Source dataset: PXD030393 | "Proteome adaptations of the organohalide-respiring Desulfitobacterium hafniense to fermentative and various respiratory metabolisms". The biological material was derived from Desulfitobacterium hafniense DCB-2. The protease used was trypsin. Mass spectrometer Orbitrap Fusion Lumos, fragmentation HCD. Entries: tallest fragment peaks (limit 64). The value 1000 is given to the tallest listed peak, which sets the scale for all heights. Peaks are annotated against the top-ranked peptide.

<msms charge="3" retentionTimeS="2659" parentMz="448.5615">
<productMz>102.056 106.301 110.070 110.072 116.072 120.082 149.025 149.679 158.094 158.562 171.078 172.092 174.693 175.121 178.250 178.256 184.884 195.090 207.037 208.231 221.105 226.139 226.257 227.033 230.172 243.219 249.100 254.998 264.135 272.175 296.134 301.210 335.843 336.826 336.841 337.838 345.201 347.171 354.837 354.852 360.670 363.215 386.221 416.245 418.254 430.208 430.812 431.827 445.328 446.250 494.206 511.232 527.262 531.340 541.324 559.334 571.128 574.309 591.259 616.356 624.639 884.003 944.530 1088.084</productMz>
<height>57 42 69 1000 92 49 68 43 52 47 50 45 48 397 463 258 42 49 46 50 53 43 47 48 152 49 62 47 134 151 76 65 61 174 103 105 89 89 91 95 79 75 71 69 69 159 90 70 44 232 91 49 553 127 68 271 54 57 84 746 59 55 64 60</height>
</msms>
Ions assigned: 110.07 = immonium H; 158.09 = y1-NH3+; 175.12 = y1+; 195.09 = internal GH; 230.17 = whole tag; 264.14 = y5-CH4SO++; 296.13 = y5++; 345.20 = b1+; 347.17 = y3+; 418.25 = a2+; 430.21 = y4-CH4SO+; 446.25 = b2+; 494.21 = y4+; 527.26 = y5-CH4SO+; 531.34 = a3+; 541.32 = b3-H2O+; 559.33 = b3+; 591.26 = y5+; 616.36 = b4+
Top hit: (+229.16)-DTLGHPM(+15.99)GDR - 98%
Molecular formula: C52[13C]4H91N16[15N]O19S
Mass error: +9.2 ppm
Backbone bonds with an ion: 8 of 9
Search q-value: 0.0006
Protein's organism: Desulfitobacterium hafniense
Cleavage: one end was not made by the enzyme